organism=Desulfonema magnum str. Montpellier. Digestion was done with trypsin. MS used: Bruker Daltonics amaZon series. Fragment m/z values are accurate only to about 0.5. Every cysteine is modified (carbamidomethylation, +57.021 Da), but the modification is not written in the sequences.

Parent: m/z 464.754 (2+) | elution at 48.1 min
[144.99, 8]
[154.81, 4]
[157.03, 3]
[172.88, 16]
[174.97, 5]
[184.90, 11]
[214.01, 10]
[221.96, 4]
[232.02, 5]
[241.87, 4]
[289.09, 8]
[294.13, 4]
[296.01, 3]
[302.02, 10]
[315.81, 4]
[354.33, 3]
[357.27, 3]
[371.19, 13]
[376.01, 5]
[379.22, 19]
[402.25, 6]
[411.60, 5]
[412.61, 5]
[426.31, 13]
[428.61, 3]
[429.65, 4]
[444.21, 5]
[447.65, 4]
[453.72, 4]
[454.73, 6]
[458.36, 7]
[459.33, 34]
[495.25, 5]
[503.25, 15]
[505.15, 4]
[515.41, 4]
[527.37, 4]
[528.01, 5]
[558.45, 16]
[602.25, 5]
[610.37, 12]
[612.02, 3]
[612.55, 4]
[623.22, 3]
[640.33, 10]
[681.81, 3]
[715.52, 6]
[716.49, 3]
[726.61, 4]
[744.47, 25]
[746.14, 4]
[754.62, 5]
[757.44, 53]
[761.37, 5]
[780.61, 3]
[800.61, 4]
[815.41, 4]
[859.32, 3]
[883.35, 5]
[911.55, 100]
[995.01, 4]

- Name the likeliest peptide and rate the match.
  1. IAGEVGLGGR (99%)

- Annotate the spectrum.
  - y1, 174.97
- b2, 184.90
- a3 or y2-H2O, 214.01
- y2, 232.02
- y3, 289.09
- b4, 371.19
- y4, 402.25
- y5, 459.33
- b6, 527.37
- y6, 558.45
- b7, 640.33
- y8, 744.47
- y9, 815.41

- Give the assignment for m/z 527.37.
  The ion b6 accounts for m/z 527.37: the first 6 residues (IAGEVG), charge 1+.

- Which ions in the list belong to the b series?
  b2, b4, b6 and b7.

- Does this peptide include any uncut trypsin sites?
  None were missed.